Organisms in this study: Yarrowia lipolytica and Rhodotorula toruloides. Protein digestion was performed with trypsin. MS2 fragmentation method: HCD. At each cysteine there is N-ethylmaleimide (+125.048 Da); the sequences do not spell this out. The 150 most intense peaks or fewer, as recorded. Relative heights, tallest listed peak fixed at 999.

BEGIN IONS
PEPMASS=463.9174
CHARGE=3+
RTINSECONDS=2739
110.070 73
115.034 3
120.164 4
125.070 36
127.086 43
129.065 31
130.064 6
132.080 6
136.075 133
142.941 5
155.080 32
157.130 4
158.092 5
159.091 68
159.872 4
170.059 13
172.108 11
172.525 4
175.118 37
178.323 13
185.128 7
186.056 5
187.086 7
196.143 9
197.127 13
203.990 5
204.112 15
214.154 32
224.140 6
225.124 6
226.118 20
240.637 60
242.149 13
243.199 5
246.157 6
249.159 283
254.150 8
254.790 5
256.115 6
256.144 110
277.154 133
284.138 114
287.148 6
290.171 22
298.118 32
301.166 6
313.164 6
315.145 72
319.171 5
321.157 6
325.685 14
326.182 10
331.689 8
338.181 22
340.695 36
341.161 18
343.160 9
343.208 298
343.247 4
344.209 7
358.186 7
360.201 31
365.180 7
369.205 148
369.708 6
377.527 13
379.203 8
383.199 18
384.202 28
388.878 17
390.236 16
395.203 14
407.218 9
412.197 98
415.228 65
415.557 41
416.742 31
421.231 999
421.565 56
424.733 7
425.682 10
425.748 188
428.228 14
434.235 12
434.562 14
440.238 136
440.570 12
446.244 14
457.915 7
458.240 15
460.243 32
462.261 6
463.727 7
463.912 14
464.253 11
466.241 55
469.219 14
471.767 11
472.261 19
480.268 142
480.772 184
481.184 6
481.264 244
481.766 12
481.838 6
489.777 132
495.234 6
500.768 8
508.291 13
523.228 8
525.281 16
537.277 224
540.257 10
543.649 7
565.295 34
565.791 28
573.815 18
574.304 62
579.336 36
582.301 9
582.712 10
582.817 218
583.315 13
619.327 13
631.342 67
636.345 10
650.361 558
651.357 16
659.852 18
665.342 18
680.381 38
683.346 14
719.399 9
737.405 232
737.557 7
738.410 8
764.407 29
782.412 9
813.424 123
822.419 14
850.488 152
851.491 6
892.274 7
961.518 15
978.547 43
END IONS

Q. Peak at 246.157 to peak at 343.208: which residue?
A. They sit 97.051 apart, and that matches proline (P) (residue mass 97.053).

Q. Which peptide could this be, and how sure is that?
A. AGPWQIGTVHPAR
Probability: 0.99
Not ruled out: none

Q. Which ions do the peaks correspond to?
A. 110.070 imm(H); 127.086 int(GP-CO); 129.065 b2; 155.080 int(GP); 158.092 y1-NH3; 159.091 imm(W); 172.108 y3^2+; 175.118 y1; 214.154 int(QI-CO); 226.118 b3; 240.637 y4^2+; 242.149 int(QI); 246.157 y2; 256.144 int(PW-CO); 284.138 int(PW); 287.148 int(WQ-CO); 290.171 y5^2+; 315.145 int(WQ); 326.182 y3-NH3; 331.689 y6-H2O^2+; 338.181 int(TVH); 340.695 y6^2+; 341.161 int(GPW); 343.208 y3; 344.209 y3 isotope; 360.201 y7-H2O^2+; 369.205 y7^2+; 369.708 y7^2+ isotope; 384.202 a4; 388.878 y10^3+; 395.203 int(GTVH); 412.197 b4; 416.742 y8-H2O^2+; 421.231 y11^3+; 421.565 y11^3+ isotope; 425.748 y8^2+; 428.228 int(WQI); 440.238 y12^3+; 440.570 y12^3+ isotope; 457.915 precursor-H2O^3+; 458.240 precursor-NH3^3+; 469.219 int(GPWQ); 480.268 y4; 480.772 y9-H2O^2+; 481.264 y9-NH3^2+; 481.766 y9-NH3^2+ isotope; 489.777 y9^2+; 523.228 b5-NH3; 525.281 int(PWQI); 540.257 b5; 573.815 y10-H2O^2+; 574.304 y10-NH3^2+; 579.336 y5; 582.301 int(PWQIG); 582.817 y10^2+; 583.315 y10^2+ isotope; 631.342 y11^2+; 659.852 y12^2+; 680.381 y6; 683.346 int(PWQIGT); 719.399 y7-H2O; 737.405 y7; 738.410 y7 isotope; 850.488 y8; 851.491 y8 isotope; 961.518 y9-NH3; 978.547 y9